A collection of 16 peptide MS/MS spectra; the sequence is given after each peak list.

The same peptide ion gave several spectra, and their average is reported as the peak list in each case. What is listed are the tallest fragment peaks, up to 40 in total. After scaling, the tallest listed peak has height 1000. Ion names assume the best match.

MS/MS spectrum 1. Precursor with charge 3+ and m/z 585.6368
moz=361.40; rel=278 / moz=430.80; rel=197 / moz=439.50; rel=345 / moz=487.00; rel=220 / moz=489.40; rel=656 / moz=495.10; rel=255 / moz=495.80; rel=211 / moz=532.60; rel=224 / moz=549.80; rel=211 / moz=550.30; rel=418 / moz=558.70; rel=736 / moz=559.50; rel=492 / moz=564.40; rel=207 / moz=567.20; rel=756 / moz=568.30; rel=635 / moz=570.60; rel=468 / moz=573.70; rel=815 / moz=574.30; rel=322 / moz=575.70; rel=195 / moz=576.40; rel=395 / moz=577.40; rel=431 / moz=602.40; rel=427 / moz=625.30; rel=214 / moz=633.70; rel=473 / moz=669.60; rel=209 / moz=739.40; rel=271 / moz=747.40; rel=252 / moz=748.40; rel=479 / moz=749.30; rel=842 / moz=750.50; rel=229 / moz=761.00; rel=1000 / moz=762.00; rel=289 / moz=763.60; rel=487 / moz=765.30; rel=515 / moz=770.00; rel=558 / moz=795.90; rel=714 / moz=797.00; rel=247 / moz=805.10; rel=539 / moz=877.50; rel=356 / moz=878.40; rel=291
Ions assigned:
361.40 → y3 +TLK
489.40 → y4 +Q
602.40 → y5 +L
877.50 → y7 +QF
439.50 → y7 2+
495.80 → y8 2+ +L
669.60 → y11 2+ +PSY
770.00 → y13 2+ +NS
765.30 → b7
633.70 → b11 2+
748.40 → b13 2+ +QT
805.10 → b14 2+ +L
487.00 → y8-H2O 2+
739.40 → b13-H2O 2+
577.40 → b10 2+ or y9 2+
Rank 1: SENSPSYLQFLQTLK, almost certain
Elemental formula: C79H123N19O26
Protein match: Protein transport protein sec24 (sec24, Q9UUI5)

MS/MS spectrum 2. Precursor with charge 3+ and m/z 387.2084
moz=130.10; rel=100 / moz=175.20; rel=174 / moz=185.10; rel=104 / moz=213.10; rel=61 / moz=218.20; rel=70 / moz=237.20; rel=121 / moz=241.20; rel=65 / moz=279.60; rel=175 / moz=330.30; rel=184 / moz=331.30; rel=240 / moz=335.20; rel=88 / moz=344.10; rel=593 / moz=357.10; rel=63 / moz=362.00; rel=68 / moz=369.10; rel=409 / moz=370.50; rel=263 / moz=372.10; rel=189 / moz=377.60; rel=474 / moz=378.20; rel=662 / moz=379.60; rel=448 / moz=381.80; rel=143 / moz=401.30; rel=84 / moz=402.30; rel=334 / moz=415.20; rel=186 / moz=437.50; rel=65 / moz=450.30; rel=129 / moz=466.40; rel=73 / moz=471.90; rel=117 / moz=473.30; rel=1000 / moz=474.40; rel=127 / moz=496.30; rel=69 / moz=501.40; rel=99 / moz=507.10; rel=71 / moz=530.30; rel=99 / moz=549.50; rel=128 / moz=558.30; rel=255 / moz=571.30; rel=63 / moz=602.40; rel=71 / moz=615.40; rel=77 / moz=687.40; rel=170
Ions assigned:
218.20 → y2 +AK
331.30 → y3 +L
402.30 → y4 +A
473.30 → y5 +A
237.20 → y5 2+
602.40 → y6 +E
372.10 → b3 +KQD
558.30 → b4 +W
279.60 → b4 2+
687.40 → b5 +E
379.60 → b6 2+ +A
415.20 → b7 2+ +A
471.90 → b8 2+ +L
130.10 → y1-NH3
335.20 → b5-H2O 2+
530.30 → a4
344.10 → b5 2+ or a3
474.40 → y5 M+1
Rank 1: KQDWEAALAK, almost certain
Elemental formula: C52H82N14O16
Protein match: Golgi to ER traffic protein 4 (get4, O74432)

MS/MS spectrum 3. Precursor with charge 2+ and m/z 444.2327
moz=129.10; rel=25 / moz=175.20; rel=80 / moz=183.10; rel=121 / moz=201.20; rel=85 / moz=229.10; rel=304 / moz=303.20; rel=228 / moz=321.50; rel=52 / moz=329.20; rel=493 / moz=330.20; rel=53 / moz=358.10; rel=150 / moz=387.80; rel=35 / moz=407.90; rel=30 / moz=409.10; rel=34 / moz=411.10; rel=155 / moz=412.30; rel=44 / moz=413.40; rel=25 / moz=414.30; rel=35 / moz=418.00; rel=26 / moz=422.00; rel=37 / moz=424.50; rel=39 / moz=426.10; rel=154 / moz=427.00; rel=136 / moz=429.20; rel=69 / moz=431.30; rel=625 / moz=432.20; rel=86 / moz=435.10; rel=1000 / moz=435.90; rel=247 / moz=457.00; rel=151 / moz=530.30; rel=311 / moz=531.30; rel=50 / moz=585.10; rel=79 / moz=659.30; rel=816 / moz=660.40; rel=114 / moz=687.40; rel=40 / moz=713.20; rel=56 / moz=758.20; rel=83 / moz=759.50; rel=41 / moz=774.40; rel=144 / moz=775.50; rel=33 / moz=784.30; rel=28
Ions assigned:
175.20 → y1 +R
303.20 → y2 +Q
431.30 → y3 +Q
530.30 → y4 +V
659.30 → y5 +E
774.40 → y6 +D
387.80 → y6 2+
229.10 → b2 +LD
358.10 → b3 +E
713.20 → b6 +VQQ
201.20 → a2
429.20 → a4
435.10 → precursor-H2O 2+
432.20 → y3 M+1
531.30 → y4 M+1
660.40 → y5 M+1
775.50 → y6 M+1
Rank 1: LDEVQQR, almost certain
Elemental formula: C36H62N12O14
Protein match: Heat shock protein 78, mitochondrial (hsp78, O74402)

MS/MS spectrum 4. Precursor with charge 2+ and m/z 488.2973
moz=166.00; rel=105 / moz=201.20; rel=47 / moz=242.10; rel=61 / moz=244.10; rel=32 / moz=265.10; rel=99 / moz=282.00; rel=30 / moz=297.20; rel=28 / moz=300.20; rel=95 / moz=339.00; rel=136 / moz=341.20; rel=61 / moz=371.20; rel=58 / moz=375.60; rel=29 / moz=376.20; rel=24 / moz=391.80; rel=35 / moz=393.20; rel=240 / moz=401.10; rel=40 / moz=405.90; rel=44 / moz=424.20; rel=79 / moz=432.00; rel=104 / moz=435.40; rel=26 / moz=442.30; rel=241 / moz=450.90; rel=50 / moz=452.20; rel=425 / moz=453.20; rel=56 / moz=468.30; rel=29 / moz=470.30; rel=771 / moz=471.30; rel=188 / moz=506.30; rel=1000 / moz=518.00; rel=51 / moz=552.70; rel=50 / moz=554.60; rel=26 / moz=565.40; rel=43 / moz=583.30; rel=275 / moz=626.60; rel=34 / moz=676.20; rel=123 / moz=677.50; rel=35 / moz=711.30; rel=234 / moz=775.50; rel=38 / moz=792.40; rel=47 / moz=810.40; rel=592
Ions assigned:
166.00 → y1 +F
265.10 → y2 +V
393.20 → y3 +Q
506.30 → y4 +L
676.20 → y6 +GL
775.50 → y7 +V
201.20 → b2 +SL
300.20 → b3 +V
470.30 → b5 +GL
583.30 → b6 +L
711.30 → b7 +Q
810.40 → b8 +V
376.20 → y3-NH3
282.00 → b3-H2O
339.00 → b4-H2O
452.20 → b5-H2O
565.40 → b6-H2O
792.40 → b8-H2O
442.30 → a5
453.20 → b5-H2O M+1
471.30 → b5 M+1
Rank 1: SLVGLLQVF, almost certain
Elemental formula: C47H78N10O12
Protein match: Probable argininosuccinate lyase (argx, P50514)

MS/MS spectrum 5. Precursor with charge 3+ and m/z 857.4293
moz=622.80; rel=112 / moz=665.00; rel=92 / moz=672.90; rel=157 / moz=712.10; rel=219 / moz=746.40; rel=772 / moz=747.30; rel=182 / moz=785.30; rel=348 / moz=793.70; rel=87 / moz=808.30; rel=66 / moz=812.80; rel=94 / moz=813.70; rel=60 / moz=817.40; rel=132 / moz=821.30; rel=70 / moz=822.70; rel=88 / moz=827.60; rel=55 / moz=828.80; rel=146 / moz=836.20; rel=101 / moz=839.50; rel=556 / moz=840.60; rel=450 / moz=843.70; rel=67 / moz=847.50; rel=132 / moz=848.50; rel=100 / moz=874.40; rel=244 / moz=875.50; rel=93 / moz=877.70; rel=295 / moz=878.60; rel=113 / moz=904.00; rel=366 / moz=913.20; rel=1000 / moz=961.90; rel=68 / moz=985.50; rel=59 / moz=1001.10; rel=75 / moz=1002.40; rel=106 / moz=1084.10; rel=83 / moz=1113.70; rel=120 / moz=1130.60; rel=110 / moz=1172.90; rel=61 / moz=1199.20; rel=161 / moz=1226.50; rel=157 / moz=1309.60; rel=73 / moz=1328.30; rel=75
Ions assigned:
746.40 → y6
817.40 → y7 +A
874.40 → y8 +G
1002.40 → y9 +Q
1130.60 → y10 +Q
672.90 → y12 2+ +TL
793.70 → y14 2+ +QI
1172.90 → y20 2+
985.50 → b8
1113.70 → b9 +Q
785.30 → b13 2+
877.70 → b15 2+ +QG
913.20 → b16 2+ +A
961.90 → b17 2+ +P
1309.60 → b11-H2O
712.10 → b12-H2O 2+
904.00 → b16-H2O 2+
1226.50 → b10 or y11-NH3
747.30 → y6 M+1
875.50 → y8 M+1
Rank 1: LIYSLEHEQITLQQGAPDEETR, highly likely
Elemental formula: C111H176N30O40
Protein match: Uncharacterized transporter C3B8.04c (SPBC3B8.04c, O59712)

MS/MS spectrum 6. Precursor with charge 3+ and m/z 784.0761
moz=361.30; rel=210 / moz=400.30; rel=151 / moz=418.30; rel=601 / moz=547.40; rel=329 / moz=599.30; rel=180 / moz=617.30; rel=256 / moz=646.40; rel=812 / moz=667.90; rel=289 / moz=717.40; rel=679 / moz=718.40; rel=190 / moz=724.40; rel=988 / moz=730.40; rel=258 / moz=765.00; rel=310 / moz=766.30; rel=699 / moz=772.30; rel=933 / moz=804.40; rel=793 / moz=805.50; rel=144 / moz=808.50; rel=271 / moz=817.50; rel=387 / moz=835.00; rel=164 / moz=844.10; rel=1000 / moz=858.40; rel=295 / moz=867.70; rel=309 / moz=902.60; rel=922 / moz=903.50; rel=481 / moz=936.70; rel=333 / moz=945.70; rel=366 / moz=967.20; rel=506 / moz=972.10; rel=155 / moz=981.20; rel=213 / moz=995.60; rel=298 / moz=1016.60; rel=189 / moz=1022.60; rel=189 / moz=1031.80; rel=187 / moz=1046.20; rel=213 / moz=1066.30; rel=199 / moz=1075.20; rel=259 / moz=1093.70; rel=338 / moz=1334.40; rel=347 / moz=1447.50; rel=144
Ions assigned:
361.30 → y3 +TLK
418.30 → y4 +G
547.40 → y5 +E
646.40 → y6 +V
717.40 → y7 +A
804.40 → y8 +S
903.50 → y9 +V
1016.60 → y10 +I
867.70 → y16 2+
945.70 → y18 2+ +GV
981.20 → y19 2+ +A
1031.80 → y20 2+ +T
1075.20 → y21 2+ +S
617.30 → b7
730.40 → b8 +I
667.90 → b13 2+
724.40 → b14 2+ +I
817.50 → b16 2+ +VS
902.60 → b18 2+ +AV
967.20 → b19 2+ +E
995.60 → b20 2+ +G
1046.20 → b21 2+ +T
400.30 → y4-H2O
858.40 → y16-H2O 2+
972.10 → y19-H2O 2+
1022.60 → y20-H2O 2+
1066.30 → y21-H2O 2+
599.30 → b7-H2O
765.00 → b15-H2O 2+
808.50 → b16-H2O 2+
844.10 → b17-H2O 2+
1093.70 → b22-H2O 2+
718.40 → y7 M+1
805.50 → y8 M+1
Rank 1: NSSTAGVINEFDVIVSAVEGTLK, almost certain
Elemental formula: C102H168N26O37
Protein match: Putative ribosomal RNA-processing protein 12 (rrp12, Q9C0X8)

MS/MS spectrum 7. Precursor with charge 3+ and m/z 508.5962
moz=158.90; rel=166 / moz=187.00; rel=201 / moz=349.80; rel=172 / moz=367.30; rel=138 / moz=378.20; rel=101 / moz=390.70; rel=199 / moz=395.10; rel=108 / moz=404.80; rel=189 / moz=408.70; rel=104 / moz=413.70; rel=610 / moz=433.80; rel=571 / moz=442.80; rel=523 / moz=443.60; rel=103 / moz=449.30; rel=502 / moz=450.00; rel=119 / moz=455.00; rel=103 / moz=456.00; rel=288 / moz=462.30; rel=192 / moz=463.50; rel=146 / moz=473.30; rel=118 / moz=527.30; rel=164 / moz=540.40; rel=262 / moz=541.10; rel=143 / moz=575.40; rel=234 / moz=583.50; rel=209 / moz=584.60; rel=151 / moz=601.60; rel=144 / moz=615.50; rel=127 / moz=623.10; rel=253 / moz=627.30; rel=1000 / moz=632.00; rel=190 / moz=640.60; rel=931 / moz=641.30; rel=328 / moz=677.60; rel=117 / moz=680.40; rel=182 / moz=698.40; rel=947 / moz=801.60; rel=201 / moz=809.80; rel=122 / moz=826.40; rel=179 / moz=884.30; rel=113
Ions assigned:
540.40 → y4
627.30 → y5 +S
698.40 → y6 +A
349.80 → y6 2+
884.30 → y7 +W
442.80 → y7 2+
641.30 → y11 2+
527.30 → b5
826.40 → b7 +LW
413.70 → b7 2+
449.30 → b8 2+ +A
433.80 → y7-H2O 2+
404.80 → b7-H2O 2+
680.40 → b12-H2O 2+ or y6-H2O
158.90 → imm W
Rank 1: NELVALWASYTEK, almost certain
Elemental formula: C70H106N16O22
Protein match: ER protein translocation subcomplex subunit sec67 (sec67, O14085)

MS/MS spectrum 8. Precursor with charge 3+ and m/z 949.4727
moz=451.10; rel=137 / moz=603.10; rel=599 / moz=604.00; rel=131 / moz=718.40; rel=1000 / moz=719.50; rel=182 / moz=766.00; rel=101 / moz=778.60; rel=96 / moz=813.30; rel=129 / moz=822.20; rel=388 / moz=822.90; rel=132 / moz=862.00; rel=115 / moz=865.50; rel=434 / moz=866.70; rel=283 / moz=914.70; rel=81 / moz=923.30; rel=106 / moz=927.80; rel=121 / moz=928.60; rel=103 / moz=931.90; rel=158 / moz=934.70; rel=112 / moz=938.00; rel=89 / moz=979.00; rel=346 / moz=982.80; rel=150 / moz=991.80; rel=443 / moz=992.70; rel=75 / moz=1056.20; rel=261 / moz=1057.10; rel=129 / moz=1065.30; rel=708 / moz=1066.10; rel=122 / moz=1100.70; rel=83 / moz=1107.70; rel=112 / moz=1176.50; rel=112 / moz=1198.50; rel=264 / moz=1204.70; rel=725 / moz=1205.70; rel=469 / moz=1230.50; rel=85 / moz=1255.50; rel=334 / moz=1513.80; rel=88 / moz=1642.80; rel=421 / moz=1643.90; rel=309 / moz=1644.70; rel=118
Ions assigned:
718.40 → y6
865.50 → y7 +F
1107.70 → y9 +EL
1204.70 → y10 +P
603.10 → y10 2+
1100.70 → y19 2+
1176.50 → b11
1513.80 → b14 +SSY
1642.80 → b15 +E
822.20 → b15 2+
934.70 → b17 2+ +PE
991.80 → b18 2+ +L
1065.30 → b19 2+ +F
1198.50 → b22 2+ +PGL
1255.50 → b23 2+ +I
1056.20 → b19-H2O 2+
719.50 → y6 M+1
1205.70 → y10 M+1
1643.90 → b15 M+1
Rank 1: LEGLAYSHGTFSSYEPELFPGLIYR, almost certain
Elemental formula: C134H192N30O39
Protein match: TATA-box-binding protein (tbp1, P17871)

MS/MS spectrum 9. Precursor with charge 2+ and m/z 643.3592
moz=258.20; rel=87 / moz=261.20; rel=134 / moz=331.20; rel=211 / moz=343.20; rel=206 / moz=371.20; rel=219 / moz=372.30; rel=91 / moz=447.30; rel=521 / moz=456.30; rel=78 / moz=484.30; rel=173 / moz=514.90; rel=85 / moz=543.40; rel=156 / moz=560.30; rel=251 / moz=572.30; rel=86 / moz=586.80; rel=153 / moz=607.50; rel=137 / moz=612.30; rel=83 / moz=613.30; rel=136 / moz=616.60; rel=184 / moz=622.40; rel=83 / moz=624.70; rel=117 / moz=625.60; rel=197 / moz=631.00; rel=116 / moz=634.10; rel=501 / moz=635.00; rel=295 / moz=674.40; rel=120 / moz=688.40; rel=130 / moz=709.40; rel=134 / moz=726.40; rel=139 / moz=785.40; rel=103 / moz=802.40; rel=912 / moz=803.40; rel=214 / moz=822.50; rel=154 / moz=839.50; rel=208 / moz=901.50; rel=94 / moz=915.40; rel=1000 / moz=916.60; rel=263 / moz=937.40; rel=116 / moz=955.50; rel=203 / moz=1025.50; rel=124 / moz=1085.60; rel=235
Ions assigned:
261.20 → y2 +NK
447.30 → y4 +GE
560.30 → y5 +I
688.40 → y6 +Q
802.40 → y7 +N
915.40 → y8 +I
514.90 → y9 2+ +I
1085.60 → y10 +G
543.40 → y10 2+
586.80 → y11 2+ +S
258.20 → b3 +ISG
371.20 → b4 +I
484.30 → b5 +I
726.40 → b7 +NQ
839.50 → b8 +I
1025.50 → b10 +GE
785.40 → y7-NH3
709.40 → b7-NH3
822.50 → b8-NH3
343.20 → a4
456.30 → a5
634.10 → precursor-H2O 2+
803.40 → y7 M+1
916.60 → y8 M+1
Rank 1: ISGIINQIGENK, almost certain
Elemental formula: C55H96N16O19
Protein match: DNA topoisomerase 2 (top2, P08096)

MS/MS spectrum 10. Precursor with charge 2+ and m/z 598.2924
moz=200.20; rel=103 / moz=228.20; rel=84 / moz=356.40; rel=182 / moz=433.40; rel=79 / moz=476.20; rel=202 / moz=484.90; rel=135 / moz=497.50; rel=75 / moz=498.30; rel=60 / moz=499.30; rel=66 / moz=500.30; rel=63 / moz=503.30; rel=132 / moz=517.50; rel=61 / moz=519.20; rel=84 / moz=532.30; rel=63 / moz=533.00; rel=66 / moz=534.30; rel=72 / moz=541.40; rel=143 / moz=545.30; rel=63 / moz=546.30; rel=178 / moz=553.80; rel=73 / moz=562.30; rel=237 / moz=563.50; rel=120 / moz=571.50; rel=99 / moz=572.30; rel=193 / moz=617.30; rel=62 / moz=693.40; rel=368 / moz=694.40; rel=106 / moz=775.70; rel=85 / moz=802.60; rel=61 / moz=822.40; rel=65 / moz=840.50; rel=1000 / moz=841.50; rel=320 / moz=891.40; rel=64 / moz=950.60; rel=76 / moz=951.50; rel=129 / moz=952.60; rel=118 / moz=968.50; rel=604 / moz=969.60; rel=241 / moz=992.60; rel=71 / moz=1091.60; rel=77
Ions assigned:
433.40 → y4
562.30 → y5 +E
693.40 → y6 +M
840.50 → y7 +F
968.50 → y8 +Q
484.90 → y8 2+
541.40 → y9 2+ +L
228.20 → b2 +NL
356.40 → b3 +Q
503.30 → b4 +F
891.40 → b7 +MEQ
992.60 → b8 +T
545.30 → y5-NH3
822.40 → y7-H2O
950.60 → y8-H2O
951.50 → y8-NH3
532.30 → y9-H2O 2+
617.30 → b5-NH3
200.20 → a2
694.40 → y6 M+1
841.50 → y7 M+1
969.60 → y8 M+1
Rank 1: NLQFMEQTGK, almost certain
Elemental formula: C51H82N14O17S
Protein match: DNA-directed RNA polymerase I subunit rpa1 (rpa1, P15398)

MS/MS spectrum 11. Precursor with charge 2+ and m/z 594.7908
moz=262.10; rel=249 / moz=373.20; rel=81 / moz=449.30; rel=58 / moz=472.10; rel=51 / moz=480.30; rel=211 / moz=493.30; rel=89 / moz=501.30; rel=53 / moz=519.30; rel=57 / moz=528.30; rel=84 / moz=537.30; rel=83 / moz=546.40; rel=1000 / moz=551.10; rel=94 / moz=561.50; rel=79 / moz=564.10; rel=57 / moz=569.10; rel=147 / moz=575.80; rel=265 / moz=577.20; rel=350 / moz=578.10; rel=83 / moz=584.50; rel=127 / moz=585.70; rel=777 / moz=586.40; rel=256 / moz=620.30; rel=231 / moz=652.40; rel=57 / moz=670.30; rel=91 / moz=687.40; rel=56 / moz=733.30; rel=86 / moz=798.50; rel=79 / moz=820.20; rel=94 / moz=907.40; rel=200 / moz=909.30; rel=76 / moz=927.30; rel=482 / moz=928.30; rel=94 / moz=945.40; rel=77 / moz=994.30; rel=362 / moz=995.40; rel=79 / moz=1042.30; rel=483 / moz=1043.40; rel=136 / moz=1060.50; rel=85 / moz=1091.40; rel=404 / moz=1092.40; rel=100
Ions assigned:
262.10 → y2 +DK
519.30 → y4 +QE
620.30 → y5 +T
733.30 → y6 +I
820.20 → y7 +S
907.40 → y8 +S
994.30 → y9 +S
1091.40 → y10 +P
546.40 → y10 2+
569.10 → b6
670.30 → b7 +T
798.50 → b8 +Q
927.30 → b9 +E
1042.30 → b10 +D
373.20 → y3-H2O
501.30 → y4-H2O
537.30 → y10-H2O 2+
551.10 → b6-H2O
652.40 → b7-H2O
909.30 → b9-H2O
585.70 → precursor-H2O 2+
928.30 → b9 M+1
995.40 → y9 M+1
1043.40 → b10 M+1
1092.40 → y10 M+1
Rank 1: PPSSSITQEDK, almost certain
Elemental formula: C49H81N13O21
Protein match: Actin-binding protein wsp1 (wsp1, O36027)

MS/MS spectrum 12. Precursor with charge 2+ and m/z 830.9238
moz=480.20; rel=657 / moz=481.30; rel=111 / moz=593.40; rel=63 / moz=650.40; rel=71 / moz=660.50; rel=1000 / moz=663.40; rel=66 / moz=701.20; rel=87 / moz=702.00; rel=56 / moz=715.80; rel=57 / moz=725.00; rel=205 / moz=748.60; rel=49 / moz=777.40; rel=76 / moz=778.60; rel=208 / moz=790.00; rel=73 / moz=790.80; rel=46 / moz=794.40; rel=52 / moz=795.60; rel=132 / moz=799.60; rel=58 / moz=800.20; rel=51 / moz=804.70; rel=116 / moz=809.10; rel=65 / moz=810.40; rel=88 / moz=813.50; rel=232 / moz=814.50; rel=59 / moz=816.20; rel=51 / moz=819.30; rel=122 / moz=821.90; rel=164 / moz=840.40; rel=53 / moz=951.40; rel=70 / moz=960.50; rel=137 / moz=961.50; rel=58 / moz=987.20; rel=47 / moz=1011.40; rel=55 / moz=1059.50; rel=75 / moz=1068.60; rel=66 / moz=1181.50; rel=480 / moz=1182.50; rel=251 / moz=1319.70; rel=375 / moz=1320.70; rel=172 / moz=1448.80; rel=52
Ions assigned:
480.20 → y4
593.40 → y5 +I
650.40 → y6 +G
813.50 → y7 +Y
960.50 → y8 +M[+15.9949]
1059.50 → y9 +V
1319.70 → y11 +PY
660.50 → y11 2+
1448.80 → y12 +E
725.00 → y12 2+
701.20 → b6
1011.40 → b8 +M[+15.9949]Y
1068.60 → b9 +G
1181.50 → b10 +I
821.90 → precursor-H2O 2+
481.30 → y4 M+1
814.50 → y7 M+1
961.50 → y8 M+1
1182.50 → b10 M+1
1320.70 → y11 M+1
Rank 1: IVEPYVM[+15.9949]YGIPNLH, almost certain
Elemental formula: C78H117N17O21S
Protein match: Large ribosomal subunit protein uL30A (rlp7, P17937)

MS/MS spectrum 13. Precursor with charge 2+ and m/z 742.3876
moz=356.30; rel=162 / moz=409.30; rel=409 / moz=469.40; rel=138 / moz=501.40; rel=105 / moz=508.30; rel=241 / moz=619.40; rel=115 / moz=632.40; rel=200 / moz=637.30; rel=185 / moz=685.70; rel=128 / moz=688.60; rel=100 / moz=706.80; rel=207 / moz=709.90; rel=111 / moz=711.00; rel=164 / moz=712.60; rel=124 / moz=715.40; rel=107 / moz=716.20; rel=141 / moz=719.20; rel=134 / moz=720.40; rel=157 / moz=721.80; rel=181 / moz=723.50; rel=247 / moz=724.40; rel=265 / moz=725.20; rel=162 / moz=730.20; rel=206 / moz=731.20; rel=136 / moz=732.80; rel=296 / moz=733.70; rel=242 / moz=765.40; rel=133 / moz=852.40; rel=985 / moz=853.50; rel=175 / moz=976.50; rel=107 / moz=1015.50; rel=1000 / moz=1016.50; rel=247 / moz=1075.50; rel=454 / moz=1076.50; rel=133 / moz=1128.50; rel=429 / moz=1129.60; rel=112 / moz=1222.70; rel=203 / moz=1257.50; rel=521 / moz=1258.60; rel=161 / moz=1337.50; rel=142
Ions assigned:
409.30 → y3 +FDK
508.30 → y4 +V
637.30 → y5 +E
765.40 → y6 +Q
852.40 → y7 +S
1015.50 → y8 +Y
1128.50 → y9 +L
1257.50 → y10 +E
356.30 → b3 +LLE
469.40 → b4 +L
632.40 → b5 +Y
976.50 → b8 +SQE
1075.50 → b9 +V
1222.70 → b10 +F
1337.50 → b11 +D
619.40 → y5-H2O
853.50 → y7 M+1
1016.50 → y8 M+1
1076.50 → b9 M+1
1129.60 → y9 M+1
1258.60 → y10 M+1
Rank 1: LLELYSQEVFDK, almost certain
Elemental formula: C69H106N14O22
Protein match: Paired amphipathic helix protein pst1 (pst1, Q09750)

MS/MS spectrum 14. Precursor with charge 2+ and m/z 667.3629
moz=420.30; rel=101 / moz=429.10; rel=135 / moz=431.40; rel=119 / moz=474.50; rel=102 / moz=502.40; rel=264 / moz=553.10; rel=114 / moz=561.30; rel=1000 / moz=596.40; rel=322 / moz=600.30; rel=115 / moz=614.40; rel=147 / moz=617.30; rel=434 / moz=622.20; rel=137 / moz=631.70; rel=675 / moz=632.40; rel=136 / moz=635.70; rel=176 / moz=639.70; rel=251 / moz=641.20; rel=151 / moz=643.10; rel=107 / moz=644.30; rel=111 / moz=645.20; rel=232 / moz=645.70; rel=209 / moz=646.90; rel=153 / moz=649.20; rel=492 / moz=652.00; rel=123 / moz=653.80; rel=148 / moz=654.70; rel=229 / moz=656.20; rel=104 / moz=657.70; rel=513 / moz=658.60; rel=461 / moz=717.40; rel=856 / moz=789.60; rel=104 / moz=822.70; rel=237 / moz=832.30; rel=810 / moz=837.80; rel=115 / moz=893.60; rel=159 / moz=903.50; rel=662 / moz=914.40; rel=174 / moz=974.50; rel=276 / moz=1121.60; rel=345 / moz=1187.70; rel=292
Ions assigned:
420.30 → y3 +C[+57.0215]IK
717.40 → y6 +PSL
832.30 → y7 +D
903.50 → y8 +A
974.50 → y9 +A
1121.60 → y10 +F
561.30 → y10 2+
431.40 → b4
502.40 → b5 +A
617.30 → b6 +D
914.40 → b9 +PSL
1187.70 → b11 +C[+57.0215]I
Rank 1: LVFAADPSLC[+57.0215]IK, almost certain
Elemental formula: C61H100N14O17S
Protein match: Uncharacterized protein C11G11.07 (SPBC11G11.07, Q9USZ2)

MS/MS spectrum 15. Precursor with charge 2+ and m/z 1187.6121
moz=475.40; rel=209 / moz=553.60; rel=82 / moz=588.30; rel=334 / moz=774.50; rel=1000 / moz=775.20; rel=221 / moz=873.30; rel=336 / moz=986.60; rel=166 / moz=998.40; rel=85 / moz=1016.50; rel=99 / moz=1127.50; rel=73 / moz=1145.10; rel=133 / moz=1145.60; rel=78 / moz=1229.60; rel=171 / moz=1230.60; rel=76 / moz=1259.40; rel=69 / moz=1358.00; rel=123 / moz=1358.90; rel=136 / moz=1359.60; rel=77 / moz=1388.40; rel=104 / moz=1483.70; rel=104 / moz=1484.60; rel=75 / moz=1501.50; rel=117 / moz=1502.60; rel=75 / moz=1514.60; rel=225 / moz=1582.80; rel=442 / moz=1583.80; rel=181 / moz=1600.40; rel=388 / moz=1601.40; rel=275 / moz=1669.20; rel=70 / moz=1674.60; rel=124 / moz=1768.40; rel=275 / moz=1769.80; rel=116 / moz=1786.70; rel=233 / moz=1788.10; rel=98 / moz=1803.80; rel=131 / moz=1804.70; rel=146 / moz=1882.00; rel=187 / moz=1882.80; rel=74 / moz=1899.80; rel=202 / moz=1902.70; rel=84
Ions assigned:
588.30 → y5
774.50 → y7 +SV
873.30 → y8 +V
986.60 → y9 +I
1229.60 → y11 +NE
1514.60 → y14 +GVE
1674.60 → y15 +C[+57.0215]
1803.80 → y16 +E
1902.70 → y17 +V
1016.50 → b10
1145.60 → b11 +E
1259.40 → b12 +N
1388.40 → b13 +E
1501.50 → b14 +I
1600.40 → b15 +V
1786.70 → b17 +SV
1899.80 → b18 +L
998.40 → b10-H2O
1127.50 → b11-H2O
1483.70 → b14-H2O
1582.80 → b15-H2O
1769.80 → b17-NH3
1882.00 → b18-H2O
1230.60 → y11 M+1
1502.60 → b14 M+1
1583.80 → b15-H2O M+1
1601.40 → b15 M+1
1804.70 → y16 M+1
Rank 1: SAIVTVEC[+57.0215]GVENEIVSVLEAQK, almost certain
Elemental formula: C101H172N26O37S
Protein match: Glucosidase 2 subunit beta (gtb1, Q9USH8)

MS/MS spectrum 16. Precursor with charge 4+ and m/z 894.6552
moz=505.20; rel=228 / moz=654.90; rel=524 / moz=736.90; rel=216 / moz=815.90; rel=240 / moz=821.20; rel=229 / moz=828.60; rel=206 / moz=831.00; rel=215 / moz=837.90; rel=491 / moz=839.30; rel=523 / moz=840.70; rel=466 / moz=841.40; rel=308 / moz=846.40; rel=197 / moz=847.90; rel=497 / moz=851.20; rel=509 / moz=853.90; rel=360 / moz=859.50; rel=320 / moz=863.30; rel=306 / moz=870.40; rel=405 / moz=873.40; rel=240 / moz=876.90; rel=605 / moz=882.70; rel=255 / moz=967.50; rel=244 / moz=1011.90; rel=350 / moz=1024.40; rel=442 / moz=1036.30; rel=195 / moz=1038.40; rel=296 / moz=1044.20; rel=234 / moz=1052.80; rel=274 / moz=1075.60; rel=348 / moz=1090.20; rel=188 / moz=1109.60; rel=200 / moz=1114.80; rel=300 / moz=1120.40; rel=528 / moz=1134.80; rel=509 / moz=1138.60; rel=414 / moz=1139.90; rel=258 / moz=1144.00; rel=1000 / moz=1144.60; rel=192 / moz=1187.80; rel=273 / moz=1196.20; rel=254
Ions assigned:
505.20 → y5
839.30 → y8 +GNY
967.50 → y9 +Q
1038.40 → y10 +A
1052.80 → y18 2+
1134.80 → y19 2+ +Y
654.90 → b13 2+
1011.90 → b18 2+
1075.60 → b19 2+ +Q
1139.90 → b20 2+ +Q
1196.20 → b21 2+ +L
821.20 → b8-NH3 or y8-H2O
Rank 1: M[+15.9949]ASHANLPGADNLYM[+15.9949]QQFQQLM[+15.9949]AQGNYSEAAK, highly likely
Elemental formula: C151H231N43O52S3
Protein match: Probable clathrin heavy chain (chc1, Q10161)

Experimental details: Sample species: Schizosaccharomyces pombe. Fragmentation = CID. Fragment tolerance: 0.5 m/z.